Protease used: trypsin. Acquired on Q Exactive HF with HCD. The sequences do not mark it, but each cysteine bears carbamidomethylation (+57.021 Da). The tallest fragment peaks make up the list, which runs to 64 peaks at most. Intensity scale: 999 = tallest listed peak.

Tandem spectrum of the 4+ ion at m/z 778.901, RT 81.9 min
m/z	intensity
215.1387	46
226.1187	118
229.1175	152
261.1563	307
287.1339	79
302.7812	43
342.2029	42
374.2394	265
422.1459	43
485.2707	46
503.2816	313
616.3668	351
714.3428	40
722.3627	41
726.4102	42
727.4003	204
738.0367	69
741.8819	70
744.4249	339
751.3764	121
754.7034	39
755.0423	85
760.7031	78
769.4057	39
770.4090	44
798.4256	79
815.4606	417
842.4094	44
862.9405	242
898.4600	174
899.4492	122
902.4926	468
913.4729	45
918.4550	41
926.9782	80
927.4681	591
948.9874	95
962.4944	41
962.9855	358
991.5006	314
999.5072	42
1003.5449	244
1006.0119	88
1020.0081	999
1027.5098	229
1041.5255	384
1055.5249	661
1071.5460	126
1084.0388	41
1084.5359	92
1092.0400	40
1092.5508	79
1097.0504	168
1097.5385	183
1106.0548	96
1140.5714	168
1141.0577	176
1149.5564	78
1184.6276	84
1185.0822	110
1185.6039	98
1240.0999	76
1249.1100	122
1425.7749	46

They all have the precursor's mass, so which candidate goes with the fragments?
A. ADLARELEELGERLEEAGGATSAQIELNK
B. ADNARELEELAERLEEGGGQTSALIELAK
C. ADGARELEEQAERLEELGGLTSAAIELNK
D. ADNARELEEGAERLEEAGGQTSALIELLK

Best fit: A
Matched b and y ion counts: 22 for A, 1 for B, 8 for C and 1 for D.

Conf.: almost certain, 99%
Labelled peaks:
y2 261.16
y3 374.24
y4 503.28
y5 616.37
y6 744.42
y7 815.46
y8 902.49
y9 1003.54
b8 898.46
b9 1027.51
b13++ 741.88
b14++ 798.43
b15++ 862.94
b16++ 927.47
b17++ 962.99
b18++ 991.50
b19++ 1020.01
b20++ 1055.52
b21++ 1106.05
b22++ 1149.56
b23++ 1185.08
b24++ 1249.11
y4-H2O 485.27
y6-H2O 726.41
y6-NH3 727.40
b16-H2O++ 918.46
b21-H2O++ 1097.05
b21-NH3++ 1097.54
b22-NH3++ 1141.06
b24-H2O++ 1240.10
a9 999.51
DL internal 229.12
SAQ internal 287.13